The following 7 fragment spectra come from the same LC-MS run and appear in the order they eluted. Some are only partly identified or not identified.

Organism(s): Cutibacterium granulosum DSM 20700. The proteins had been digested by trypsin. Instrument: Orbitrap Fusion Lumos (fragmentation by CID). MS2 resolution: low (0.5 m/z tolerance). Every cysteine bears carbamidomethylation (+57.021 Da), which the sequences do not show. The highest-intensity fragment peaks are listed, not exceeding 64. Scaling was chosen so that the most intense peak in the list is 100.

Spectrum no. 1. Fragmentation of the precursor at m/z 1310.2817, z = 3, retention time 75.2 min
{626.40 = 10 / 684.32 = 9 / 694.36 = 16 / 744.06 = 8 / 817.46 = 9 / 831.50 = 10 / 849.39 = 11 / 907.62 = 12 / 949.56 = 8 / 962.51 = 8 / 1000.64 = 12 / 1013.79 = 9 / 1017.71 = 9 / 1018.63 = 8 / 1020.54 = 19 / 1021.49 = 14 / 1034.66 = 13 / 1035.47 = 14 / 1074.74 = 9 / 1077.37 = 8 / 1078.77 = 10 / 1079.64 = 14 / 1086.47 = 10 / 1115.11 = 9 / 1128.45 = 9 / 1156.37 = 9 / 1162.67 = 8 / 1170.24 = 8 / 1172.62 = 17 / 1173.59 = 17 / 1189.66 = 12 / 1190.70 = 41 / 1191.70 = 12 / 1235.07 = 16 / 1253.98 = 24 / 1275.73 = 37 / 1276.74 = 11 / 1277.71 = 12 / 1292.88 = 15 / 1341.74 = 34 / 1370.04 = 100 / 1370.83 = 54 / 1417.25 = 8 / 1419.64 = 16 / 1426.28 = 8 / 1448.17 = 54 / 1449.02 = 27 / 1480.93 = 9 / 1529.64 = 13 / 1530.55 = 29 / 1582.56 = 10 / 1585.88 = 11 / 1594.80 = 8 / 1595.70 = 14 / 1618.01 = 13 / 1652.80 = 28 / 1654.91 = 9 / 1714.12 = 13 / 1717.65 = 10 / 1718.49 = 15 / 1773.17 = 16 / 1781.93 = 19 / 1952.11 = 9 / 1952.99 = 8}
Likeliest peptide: GLPVQMNMYGVGPDLQAMQ[Deamidated]DESSGFPVTFHGFVESR (50%) / GLPVQMNMYGVGPDLQ[Deamidated]AMQDESSGFPVTFHGFVESR (30%)
Assignments under the best match:
{626.40 = 10 = b6 / 684.32 = 9 = none / 694.36 = 16 = y6 / 744.06 = 8 = y20+++ / 817.46 = 9 = none / 831.50 = 10 = y7 / 849.39 = 11 = none / 907.62 = 12 = none / 949.56 = 8 = y17++ / 962.51 = 8 = none / 1000.64 = 12 = none / 1013.79 = 9 = none / 1017.71 = 9 = none / 1018.63 = 8 = none / 1020.54 = 19 = y28+++ / 1021.49 = 14 = none / 1034.66 = 13 = b9 / 1035.47 = 14 = none / 1074.74 = 9 = none / 1077.37 = 8 = none / 1078.77 = 10 = none / 1079.64 = 14 = y9 or y19++ / 1086.47 = 10 = none / 1115.11 = 9 = y20++ / 1128.45 = 9 = none / 1156.37 = 9 = none / 1162.67 = 8 = a11 / 1170.24 = 8 = y21-H2O++ / 1172.62 = 17 = b11-H2O / 1173.59 = 17 = none / 1189.66 = 12 = none / 1190.70 = 41 = b11 / 1191.70 = 12 = b11 13C / 1235.07 = 16 = none / 1253.98 = 24 = y34+++ or b24++ / 1275.73 = 37 = y11 / 1276.74 = 11 = y11 13C / 1277.71 = 12 = none / 1292.88 = 15 = none / 1341.74 = 34 = y24++ / 1370.04 = 100 = y25++ / 1370.83 = 54 = none / 1417.25 = 8 = none / 1419.64 = 16 = y26++ / 1426.28 = 8 = none / 1448.17 = 54 = y27++ / 1449.02 = 27 = none / 1480.93 = 9 = none / 1529.64 = 13 = y28++ / 1530.55 = 29 = none / 1582.56 = 10 = none / 1585.88 = 11 = none / 1594.80 = 8 = none / 1595.70 = 14 = y29++ / 1618.01 = 13 = none / 1652.80 = 28 = none / 1654.91 = 9 = none / 1714.12 = 13 = none / 1717.65 = 10 = y31++ / 1718.49 = 15 = none / 1773.17 = 16 = none / 1781.93 = 19 = y32++ / 1952.11 = 9 = none / 1952.99 = 8 = none}

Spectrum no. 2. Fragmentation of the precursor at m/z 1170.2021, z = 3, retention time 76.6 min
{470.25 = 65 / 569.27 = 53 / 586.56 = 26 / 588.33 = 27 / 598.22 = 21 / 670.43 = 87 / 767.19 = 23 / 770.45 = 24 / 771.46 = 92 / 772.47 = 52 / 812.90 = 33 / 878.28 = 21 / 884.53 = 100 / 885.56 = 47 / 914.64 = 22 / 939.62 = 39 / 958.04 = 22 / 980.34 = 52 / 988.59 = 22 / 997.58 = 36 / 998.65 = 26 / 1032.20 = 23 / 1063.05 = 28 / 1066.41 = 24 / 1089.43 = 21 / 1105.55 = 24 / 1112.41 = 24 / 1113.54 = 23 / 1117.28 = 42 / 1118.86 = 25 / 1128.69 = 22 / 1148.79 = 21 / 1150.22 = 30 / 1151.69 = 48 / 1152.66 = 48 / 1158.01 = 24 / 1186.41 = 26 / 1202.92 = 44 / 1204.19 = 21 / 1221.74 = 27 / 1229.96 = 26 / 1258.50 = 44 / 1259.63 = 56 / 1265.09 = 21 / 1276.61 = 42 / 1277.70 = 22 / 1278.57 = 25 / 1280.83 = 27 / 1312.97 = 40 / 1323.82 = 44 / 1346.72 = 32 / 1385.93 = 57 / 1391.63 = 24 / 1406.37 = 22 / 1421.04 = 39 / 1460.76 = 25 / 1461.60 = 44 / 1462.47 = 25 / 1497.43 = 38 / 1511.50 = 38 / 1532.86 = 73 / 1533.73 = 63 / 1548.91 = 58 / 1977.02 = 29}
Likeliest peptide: NTYGTGCFMLMNTGQEAVFSEN[Deamidated]GLLTTVCYK as its M+1 isotope (90%)
Residues whose order the peaks leave open: N1-M11, N12-G14, Q15-V18, E21-G23, C29-K31
Assignments:
{470.25 = 65 = y3 / 569.27 = 53 = y4 / 586.56 = 26 = none / 588.33 = 27 = none / 598.22 = 21 = none / 670.43 = 87 = y5 / 767.19 = 23 = y13++ / 770.45 = 24 = none / 771.46 = 92 = y6 / 772.47 = 52 = y6 13C / 812.90 = 33 = none / 878.28 = 21 = none / 884.53 = 100 = y7 / 885.56 = 47 = y7 13C / 914.64 = 22 = none / 939.62 = 39 = none / 958.04 = 22 = none / 980.34 = 52 = y17++ / 988.59 = 22 = b18++ / 997.58 = 36 = y8 / 998.65 = 26 = y8 13C / 1032.20 = 23 = none / 1063.05 = 28 = none / 1066.41 = 24 = none / 1089.43 = 21 = none / 1105.55 = 24 = b20++ / 1112.41 = 24 = none / 1113.54 = 23 = none / 1117.28 = 42 = none / 1118.86 = 25 = none / 1128.69 = 22 = none / 1148.79 = 21 = none / 1150.22 = 30 = none / 1151.69 = 48 = y10-H2O / 1152.66 = 48 = none / 1158.01 = 24 = none / 1186.41 = 26 = none / 1202.92 = 44 = none / 1204.19 = 21 = none / 1221.74 = 27 = none / 1229.96 = 26 = none / 1258.50 = 44 = none / 1259.63 = 56 = none / 1265.09 = 21 = none / 1276.61 = 42 = b11 / 1277.70 = 22 = b11 13C / 1278.57 = 25 = none / 1280.83 = 27 = none / 1312.97 = 40 = b24++ / 1323.82 = 44 = none / 1346.72 = 32 = none / 1385.93 = 57 = y12 / 1391.63 = 24 = none / 1406.37 = 22 = none / 1421.04 = 39 = none / 1460.76 = 25 = none / 1461.60 = 44 = none / 1462.47 = 25 = none / 1497.43 = 38 = none / 1511.50 = 38 = none / 1532.86 = 73 = y13 / 1533.73 = 63 = y13 13C / 1548.91 = 58 = none / 1977.02 = 29 = none}

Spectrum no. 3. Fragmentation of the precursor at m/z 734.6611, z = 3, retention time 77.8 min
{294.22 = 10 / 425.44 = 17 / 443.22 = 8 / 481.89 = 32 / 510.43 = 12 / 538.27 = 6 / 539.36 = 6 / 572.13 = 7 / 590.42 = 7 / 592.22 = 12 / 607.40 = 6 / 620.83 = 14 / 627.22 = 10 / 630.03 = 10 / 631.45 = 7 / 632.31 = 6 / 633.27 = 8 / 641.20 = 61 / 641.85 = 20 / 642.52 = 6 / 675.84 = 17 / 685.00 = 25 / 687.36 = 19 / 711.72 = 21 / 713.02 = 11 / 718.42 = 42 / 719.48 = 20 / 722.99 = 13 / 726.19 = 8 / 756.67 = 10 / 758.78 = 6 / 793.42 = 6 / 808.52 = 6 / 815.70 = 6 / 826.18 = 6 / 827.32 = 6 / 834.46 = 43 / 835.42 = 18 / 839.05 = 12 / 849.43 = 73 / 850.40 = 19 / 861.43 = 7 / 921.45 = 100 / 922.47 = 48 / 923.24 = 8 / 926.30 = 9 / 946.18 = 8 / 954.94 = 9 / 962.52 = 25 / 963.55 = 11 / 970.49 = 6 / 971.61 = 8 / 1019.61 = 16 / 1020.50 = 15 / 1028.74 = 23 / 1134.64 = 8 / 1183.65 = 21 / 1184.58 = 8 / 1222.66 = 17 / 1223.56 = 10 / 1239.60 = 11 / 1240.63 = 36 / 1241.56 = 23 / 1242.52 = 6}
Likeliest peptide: HGTFFQMLGN[Deamidated]FSFDDYFK (98%)
Mass error: +2.3 ppm | Protein's organism: Cutibacterium granulosum | Residues whose order the peaks leave open: H1-F4, D14-Y16
Assignments:
{294.22 = 10 = y2 / 425.44 = 17 = b7++ / 443.22 = 8 = b4 / 481.89 = 32 = b8++ / 510.43 = 12 = b9++ / 538.27 = 6 = none / 539.36 = 6 = none / 572.13 = 7 = none / 590.42 = 7 = b5 / 592.22 = 12 = y9++ / 607.40 = 6 = none / 620.83 = 14 = y10++ / 627.22 = 10 = none / 630.03 = 10 = none / 631.45 = 7 = none / 632.31 = 6 = none / 633.27 = 8 = none / 641.20 = 61 = b11++ / 641.85 = 20 = none / 642.52 = 6 = none / 675.84 = 17 = b12-H2O++ / 685.00 = 25 = b12++ / 687.36 = 19 = y5 / 711.72 = 21 = none / 713.02 = 11 = none / 718.42 = 42 = b6 / 719.48 = 20 = b6 13C / 722.99 = 13 = none / 726.19 = 8 = none / 756.67 = 10 = none / 758.78 = 6 = none / 793.42 = 6 = none / 808.52 = 6 = none / 815.70 = 6 = none / 826.18 = 6 = none / 827.32 = 6 = none / 834.46 = 43 = y6 / 835.42 = 18 = y6 13C / 839.05 = 12 = none / 849.43 = 73 = b7 / 850.40 = 19 = b7 13C / 861.43 = 7 = none / 921.45 = 100 = y7 / 922.47 = 48 = y7 13C / 923.24 = 8 = none / 926.30 = 9 = none / 946.18 = 8 = none / 954.94 = 9 = b16++ / 962.52 = 25 = b8 / 963.55 = 11 = b8 13C / 970.49 = 6 = none / 971.61 = 8 = none / 1019.61 = 16 = b9 or b17-H2O++ / 1020.50 = 15 = none / 1028.74 = 23 = b17++ / 1134.64 = 8 = b10 / 1183.65 = 21 = y9 / 1184.58 = 8 = y9 13C / 1222.66 = 17 = none / 1223.56 = 10 = none / 1239.60 = 11 = none / 1240.63 = 36 = y10 / 1241.56 = 23 = y10 13C / 1242.52 = 6 = none}

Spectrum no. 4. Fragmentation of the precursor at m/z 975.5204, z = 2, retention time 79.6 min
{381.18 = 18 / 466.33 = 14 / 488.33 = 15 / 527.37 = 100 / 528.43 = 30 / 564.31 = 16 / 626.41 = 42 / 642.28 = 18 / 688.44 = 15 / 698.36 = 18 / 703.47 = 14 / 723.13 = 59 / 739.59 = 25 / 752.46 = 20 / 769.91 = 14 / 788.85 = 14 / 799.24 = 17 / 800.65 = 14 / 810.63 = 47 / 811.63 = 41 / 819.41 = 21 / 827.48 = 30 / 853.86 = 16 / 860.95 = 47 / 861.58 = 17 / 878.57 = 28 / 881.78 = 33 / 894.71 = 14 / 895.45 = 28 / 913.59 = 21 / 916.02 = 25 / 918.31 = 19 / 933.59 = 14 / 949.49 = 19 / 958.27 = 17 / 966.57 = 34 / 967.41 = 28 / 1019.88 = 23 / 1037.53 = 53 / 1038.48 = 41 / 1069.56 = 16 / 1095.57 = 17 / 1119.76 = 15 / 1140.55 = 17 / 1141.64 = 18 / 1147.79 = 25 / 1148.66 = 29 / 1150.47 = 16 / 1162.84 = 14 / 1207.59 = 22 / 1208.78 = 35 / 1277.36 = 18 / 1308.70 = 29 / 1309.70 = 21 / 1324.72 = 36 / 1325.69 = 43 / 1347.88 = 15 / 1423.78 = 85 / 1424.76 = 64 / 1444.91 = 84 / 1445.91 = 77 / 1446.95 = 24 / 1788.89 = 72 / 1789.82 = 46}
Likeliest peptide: TEAGFPAEEHAAIVPAIVK (99%)
Mass error: +0.2 ppm | Protein's organism: Cutibacterium granulosum | Peptide ends: one end was not made by the enzyme | Residues whose order the peaks leave open: T1-E2, A3-F5, A7-E8, E9-H10, P15-K19
Assignments:
{381.18 = 18 = none / 466.33 = 14 = none / 488.33 = 15 = b5-H2O / 527.37 = 100 = y5 / 528.43 = 30 = y5 13C / 564.31 = 16 = none / 626.41 = 42 = y6 / 642.28 = 18 = none / 688.44 = 15 = none / 698.36 = 18 = none / 703.47 = 14 = none / 723.13 = 59 = y14++ / 739.59 = 25 = y7 / 752.46 = 20 = none / 769.91 = 14 = none / 788.85 = 14 = none / 799.24 = 17 = none / 800.65 = 14 = none / 810.63 = 47 = y8 / 811.63 = 41 = none / 819.41 = 21 = none / 827.48 = 30 = none / 853.86 = 16 = none / 860.95 = 47 = y17++ / 861.58 = 17 = none / 878.57 = 28 = none / 881.78 = 33 = y9 / 894.71 = 14 = none / 895.45 = 28 = none / 913.59 = 21 = none / 916.02 = 25 = none / 918.31 = 19 = none / 933.59 = 14 = none / 949.49 = 19 = none / 958.27 = 17 = none / 966.57 = 34 = parent-H2O++ / 967.41 = 28 = none / 1019.88 = 23 = none / 1037.53 = 53 = none / 1038.48 = 41 = none / 1069.56 = 16 = b10 / 1095.57 = 17 = none / 1119.76 = 15 = none / 1140.55 = 17 = b11 / 1141.64 = 18 = none / 1147.79 = 25 = y11 / 1148.66 = 29 = none / 1150.47 = 16 = none / 1162.84 = 14 = none / 1207.59 = 22 = none / 1208.78 = 35 = none / 1277.36 = 18 = none / 1308.70 = 29 = none / 1309.70 = 21 = none / 1324.72 = 36 = b13 / 1325.69 = 43 = none / 1347.88 = 15 = y13 / 1423.78 = 85 = b14 / 1424.76 = 64 = b14 13C / 1444.91 = 84 = y14 / 1445.91 = 77 = y14 13C / 1446.95 = 24 = none / 1788.89 = 72 = none / 1789.82 = 46 = none}

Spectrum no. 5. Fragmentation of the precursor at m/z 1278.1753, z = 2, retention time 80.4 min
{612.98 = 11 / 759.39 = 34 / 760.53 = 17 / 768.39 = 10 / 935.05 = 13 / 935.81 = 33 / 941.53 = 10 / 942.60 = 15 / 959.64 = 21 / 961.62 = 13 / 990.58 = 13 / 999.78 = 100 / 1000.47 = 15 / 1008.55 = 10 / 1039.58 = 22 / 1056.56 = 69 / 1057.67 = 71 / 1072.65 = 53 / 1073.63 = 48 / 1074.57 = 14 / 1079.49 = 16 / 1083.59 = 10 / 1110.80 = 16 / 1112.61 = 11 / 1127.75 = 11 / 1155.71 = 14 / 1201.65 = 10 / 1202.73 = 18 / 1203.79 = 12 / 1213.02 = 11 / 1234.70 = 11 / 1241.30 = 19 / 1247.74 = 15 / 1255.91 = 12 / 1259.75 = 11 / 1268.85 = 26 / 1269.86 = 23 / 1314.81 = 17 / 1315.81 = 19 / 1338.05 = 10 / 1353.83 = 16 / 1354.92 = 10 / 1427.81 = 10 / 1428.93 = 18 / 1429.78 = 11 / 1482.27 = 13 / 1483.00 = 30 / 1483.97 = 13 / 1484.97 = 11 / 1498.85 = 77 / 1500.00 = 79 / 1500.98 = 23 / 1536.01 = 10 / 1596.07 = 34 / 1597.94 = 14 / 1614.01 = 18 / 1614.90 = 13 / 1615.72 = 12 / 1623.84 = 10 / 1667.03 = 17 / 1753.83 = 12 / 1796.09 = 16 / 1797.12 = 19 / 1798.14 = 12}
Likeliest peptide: NLLTDEVRDALLELAEQTNVAAR as its M+1 isotope (75%) / NLLTDEVRDALLELAEQTN[Deamidated]VAAR (5%)
Assignments under the best match:
{612.98 = 11 = none / 759.39 = 34 = y7 / 760.53 = 17 = y7 13C / 768.39 = 10 = b7-NH3 / 935.05 = 13 = y17++ / 935.81 = 33 = none / 941.53 = 10 = b8 / 942.60 = 15 = y9-NH3 / 959.64 = 21 = y9 / 961.62 = 13 = none / 990.58 = 13 = none / 999.78 = 100 = y18++ / 1000.47 = 15 = none / 1008.55 = 10 = none / 1039.58 = 22 = b9-NH3 / 1056.56 = 69 = b9 / 1057.67 = 71 = none / 1072.65 = 53 = y10 / 1073.63 = 48 = none / 1074.57 = 14 = none / 1079.49 = 16 = none / 1083.59 = 10 = none / 1110.80 = 16 = none / 1112.61 = 11 = none / 1127.75 = 11 = b10 / 1155.71 = 14 = none / 1201.65 = 10 = y11 / 1202.73 = 18 = none / 1203.79 = 12 = none / 1213.02 = 11 = none / 1234.70 = 11 = none / 1241.30 = 19 = none / 1247.74 = 15 = none / 1255.91 = 12 = none / 1259.75 = 11 = none / 1268.85 = 26 = parent-H2O++ / 1269.86 = 23 = none / 1314.81 = 17 = y12 / 1315.81 = 19 = none / 1338.05 = 10 = none / 1353.83 = 16 = b12 / 1354.92 = 10 = b12 13C / 1427.81 = 10 = y13 / 1428.93 = 18 = none / 1429.78 = 11 = none / 1482.27 = 13 = none / 1483.00 = 30 = b13 / 1483.97 = 13 = b13 13C / 1484.97 = 11 = none / 1498.85 = 77 = y14 / 1500.00 = 79 = y14 13C / 1500.98 = 23 = none / 1536.01 = 10 = none / 1596.07 = 34 = b14 / 1597.94 = 14 = none / 1614.01 = 18 = y15 / 1614.90 = 13 = y15 13C / 1615.72 = 12 = none / 1623.84 = 10 = none / 1667.03 = 17 = b15 / 1753.83 = 12 = none / 1796.09 = 16 = b16 / 1797.12 = 19 = b16 13C / 1798.14 = 12 = none}

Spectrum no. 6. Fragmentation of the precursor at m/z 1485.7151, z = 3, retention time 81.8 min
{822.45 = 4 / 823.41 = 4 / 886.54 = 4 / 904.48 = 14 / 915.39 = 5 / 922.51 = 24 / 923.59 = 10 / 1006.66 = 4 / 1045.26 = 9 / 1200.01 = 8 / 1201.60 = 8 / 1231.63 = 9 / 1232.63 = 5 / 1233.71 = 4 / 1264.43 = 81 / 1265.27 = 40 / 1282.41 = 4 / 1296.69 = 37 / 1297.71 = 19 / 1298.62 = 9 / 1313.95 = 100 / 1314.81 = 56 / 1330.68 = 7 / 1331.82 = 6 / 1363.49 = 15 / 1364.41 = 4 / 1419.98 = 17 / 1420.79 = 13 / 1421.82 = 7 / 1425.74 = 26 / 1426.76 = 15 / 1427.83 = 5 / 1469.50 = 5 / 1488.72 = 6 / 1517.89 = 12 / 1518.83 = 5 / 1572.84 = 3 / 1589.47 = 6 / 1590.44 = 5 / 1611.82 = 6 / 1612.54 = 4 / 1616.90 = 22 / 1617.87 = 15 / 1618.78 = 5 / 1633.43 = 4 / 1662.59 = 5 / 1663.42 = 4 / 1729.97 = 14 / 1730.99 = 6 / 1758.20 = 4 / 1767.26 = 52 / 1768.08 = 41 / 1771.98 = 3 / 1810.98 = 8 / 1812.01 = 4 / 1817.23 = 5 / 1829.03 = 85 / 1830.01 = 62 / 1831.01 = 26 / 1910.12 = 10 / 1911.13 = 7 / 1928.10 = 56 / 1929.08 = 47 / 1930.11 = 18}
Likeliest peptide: ATTDYAEAVPQADAIVLVVPLFVNDETWEPDFDWMDAATK as its M+1 isotope (55%) / ATTDYAEAVPQADAIVLVVPLFVN[Deamidated]DETWEPDFDWMDAATK (30%)
Protein's organism: Cutibacterium granulosum
Assignments under the best match:
{822.45 = 4 = y7 / 823.41 = 4 = b8 / 886.54 = 4 = none / 904.48 = 14 = b9-H2O / 915.39 = 5 = none / 922.51 = 24 = b9 / 923.59 = 10 = b9 13C / 1006.66 = 4 = none / 1045.26 = 9 = none / 1200.01 = 8 = none / 1201.60 = 8 = b12-NH3 / 1231.63 = 9 = none / 1232.63 = 5 = none / 1233.71 = 4 = none / 1264.43 = 81 = y21++ / 1265.27 = 40 = none / 1282.41 = 4 = none / 1296.69 = 37 = y11 / 1297.71 = 19 = y11 13C / 1298.62 = 9 = none / 1313.95 = 100 = y22++ / 1314.81 = 56 = none / 1330.68 = 7 = none / 1331.82 = 6 = none / 1363.49 = 15 = y23++ / 1364.41 = 4 = none / 1419.98 = 17 = y24++ / 1420.79 = 13 = none / 1421.82 = 7 = none / 1425.74 = 26 = y12 / 1426.76 = 15 = y12 13C / 1427.83 = 5 = none / 1469.50 = 5 = y25++ / 1488.72 = 6 = none / 1517.89 = 12 = b15 / 1518.83 = 5 = b15 13C / 1572.84 = 3 = none / 1589.47 = 6 = none / 1590.44 = 5 = none / 1611.82 = 6 = y13 / 1612.54 = 4 = none / 1616.90 = 22 = b16 / 1617.87 = 15 = b16 13C / 1618.78 = 5 = none / 1633.43 = 4 = none / 1662.59 = 5 = none / 1663.42 = 4 = none / 1729.97 = 14 = b17 / 1730.99 = 6 = b17 13C / 1758.20 = 4 = none / 1767.26 = 52 = y31++ / 1768.08 = 41 = none / 1771.98 = 3 = none / 1810.98 = 8 = b18-H2O / 1812.01 = 4 = none / 1817.23 = 5 = none / 1829.03 = 85 = b18 / 1830.01 = 62 = b18 13C / 1831.01 = 26 = none / 1910.12 = 10 = b19-H2O or b34++ / 1911.13 = 7 = none / 1928.10 = 56 = b19 / 1929.08 = 47 = b19 13C / 1930.11 = 18 = none}

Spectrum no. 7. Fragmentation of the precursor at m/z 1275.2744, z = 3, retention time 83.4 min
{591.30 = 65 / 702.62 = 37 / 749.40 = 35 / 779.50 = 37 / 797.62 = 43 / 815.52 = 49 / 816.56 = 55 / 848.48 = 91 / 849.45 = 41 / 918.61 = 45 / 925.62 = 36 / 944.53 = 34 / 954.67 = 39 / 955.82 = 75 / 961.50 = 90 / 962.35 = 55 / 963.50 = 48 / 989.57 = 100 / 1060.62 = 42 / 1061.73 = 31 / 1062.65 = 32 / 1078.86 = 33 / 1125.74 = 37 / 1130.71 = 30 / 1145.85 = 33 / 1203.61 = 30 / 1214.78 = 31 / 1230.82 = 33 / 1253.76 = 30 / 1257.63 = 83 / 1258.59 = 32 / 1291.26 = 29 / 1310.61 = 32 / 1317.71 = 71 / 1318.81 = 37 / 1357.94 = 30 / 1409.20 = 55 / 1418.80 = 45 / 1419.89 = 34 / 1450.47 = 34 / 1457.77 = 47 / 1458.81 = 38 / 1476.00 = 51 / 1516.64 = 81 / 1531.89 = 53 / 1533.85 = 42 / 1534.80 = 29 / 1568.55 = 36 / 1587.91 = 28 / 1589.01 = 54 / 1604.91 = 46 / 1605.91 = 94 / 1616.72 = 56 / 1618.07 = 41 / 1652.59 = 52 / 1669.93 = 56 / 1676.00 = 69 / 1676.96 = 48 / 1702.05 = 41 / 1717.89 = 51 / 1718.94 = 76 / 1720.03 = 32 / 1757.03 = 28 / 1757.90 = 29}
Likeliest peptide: SVLGIMTLGASSGDSVTVAGDDEEDVNTIADLVASDLDA as its M+1 isotope (90%)
Protein's organism: Cutibacterium granulosum | Residues whose order the peaks leave open: S1-L8, G9-V18, A19-E24, D25-V26, T28-I29, D31-V33, S35-A39
Assignments:
{591.30 = 65 = y6 / 702.62 = 37 = none / 749.40 = 35 = none / 779.50 = 37 = none / 797.62 = 43 = none / 815.52 = 49 = b8 / 816.56 = 55 = none / 848.48 = 91 = none / 849.45 = 41 = none / 918.61 = 45 = y9 / 925.62 = 36 = b10-H2O / 944.53 = 34 = none / 954.67 = 39 = none / 955.82 = 75 = none / 961.50 = 90 = none / 962.35 = 55 = none / 963.50 = 48 = none / 989.57 = 100 = y10 / 1060.62 = 42 = none / 1061.73 = 31 = none / 1062.65 = 32 = none / 1078.86 = 33 = none / 1125.74 = 37 = none / 1130.71 = 30 = none / 1145.85 = 33 = none / 1203.61 = 30 = y12 / 1214.78 = 31 = none / 1230.82 = 33 = none / 1253.76 = 30 = b26++ / 1257.63 = 83 = none / 1258.59 = 32 = none / 1291.26 = 29 = none / 1310.61 = 32 = b27++ / 1317.71 = 71 = y13 / 1318.81 = 37 = y13 13C / 1357.94 = 30 = none / 1409.20 = 55 = none / 1418.80 = 45 = none / 1419.89 = 34 = none / 1450.47 = 34 = none / 1457.77 = 47 = b16-H2O / 1458.81 = 38 = b16-H2O 13C / 1476.00 = 51 = none / 1516.64 = 81 = none / 1531.89 = 53 = y15 / 1533.85 = 42 = none / 1534.80 = 29 = none / 1568.55 = 36 = none / 1587.91 = 28 = none / 1589.01 = 54 = none / 1604.91 = 46 = none / 1605.91 = 94 = none / 1616.72 = 56 = b33++ / 1618.07 = 41 = none / 1652.59 = 52 = b34++ / 1669.93 = 56 = none / 1676.00 = 69 = b18 / 1676.96 = 48 = b18 13C / 1702.05 = 41 = none / 1717.89 = 51 = none / 1718.94 = 76 = none / 1720.03 = 32 = none / 1757.03 = 28 = none / 1757.90 = 29 = none}